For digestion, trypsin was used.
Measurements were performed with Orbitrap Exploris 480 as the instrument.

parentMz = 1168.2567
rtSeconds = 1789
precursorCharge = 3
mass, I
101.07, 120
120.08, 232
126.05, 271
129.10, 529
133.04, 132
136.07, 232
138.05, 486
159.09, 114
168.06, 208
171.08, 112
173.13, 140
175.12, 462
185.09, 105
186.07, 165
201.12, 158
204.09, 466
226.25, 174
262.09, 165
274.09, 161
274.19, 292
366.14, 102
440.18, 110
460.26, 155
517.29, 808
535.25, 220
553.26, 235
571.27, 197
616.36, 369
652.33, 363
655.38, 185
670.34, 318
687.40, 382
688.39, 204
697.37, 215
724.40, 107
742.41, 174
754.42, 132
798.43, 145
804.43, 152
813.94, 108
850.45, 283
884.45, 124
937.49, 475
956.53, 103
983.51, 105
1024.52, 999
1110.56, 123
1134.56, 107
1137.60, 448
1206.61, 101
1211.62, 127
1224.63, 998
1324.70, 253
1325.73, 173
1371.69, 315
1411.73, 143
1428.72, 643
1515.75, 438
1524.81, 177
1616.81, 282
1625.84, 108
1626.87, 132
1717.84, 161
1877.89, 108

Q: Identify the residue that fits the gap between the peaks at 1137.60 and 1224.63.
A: Delta = 87.03; match: serine (S) (residue mass 87.03).

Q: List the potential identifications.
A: ESGPSLVKPSQTLSLTC[Carbamidomethyl]TTSGFSLSSYAVGWVR
Certainty: very strong, 99%

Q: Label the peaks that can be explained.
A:
175.12 → y1
274.19 → y2
460.26 → y3
517.29 → y4
616.36 → y5
687.40 → y6
850.45 → y7
937.49 → y8
1024.52 → y9
1137.60 → y10
1224.63 → y11
1371.69 → y12
1428.72 → y13
1515.75 → y14
1616.81 → y15
1717.84 → y16
1877.89 → y17
571.27 → b6
670.34 → b7
798.43 → b8
1110.56 → b11
1211.62 → b12
1324.70 → b13
1411.73 → b14
1524.81 → b15
1625.84 → b16
1206.61 → y11-H2O
440.18 → b5-H2O
553.26 → b6-H2O
652.33 → b7-H2O
697.37 → b14-H2O²⁺
804.43 → b16-H2O²⁺
884.45 → b17-H2O²⁺
173.13 → int(SL-CO)
185.09 → int(PS)
201.12 → int(SL)
262.09 → int(TC[Carbamidomethyl])
101.07 → immonium Q
120.08 → immonium F
133.04 → immonium C(cam)
136.07 → immonium Y
159.09 → immonium W